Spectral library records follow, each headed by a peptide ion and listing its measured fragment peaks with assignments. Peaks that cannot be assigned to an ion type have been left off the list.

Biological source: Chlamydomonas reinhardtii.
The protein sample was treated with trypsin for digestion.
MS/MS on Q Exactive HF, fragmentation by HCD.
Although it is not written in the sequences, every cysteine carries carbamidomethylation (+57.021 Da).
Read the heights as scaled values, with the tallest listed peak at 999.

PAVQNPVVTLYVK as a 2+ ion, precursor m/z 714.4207
101.072 122 immonium Q
129.103 228 y1-18
130.086 145 y1-17
136.076 369 immonium Y
141.102 427 a2
147.113 255 y1
169.097 999 b2
169.133 135 internal-PV-28
197.129 170 internal-PV
201.124 117 internal-VT
212.104 89 internal-NP
243.108 94 internal-QN
246.180 130 y2
268.166 187 b3
296.197 194 internal-PVV
311.173 114 internal-NPV
396.224 114 b4
397.244 90 internal-PVVT
409.243 86 y3
918.566 75 y8
1032.614 78 y9
Chance of being right: 99%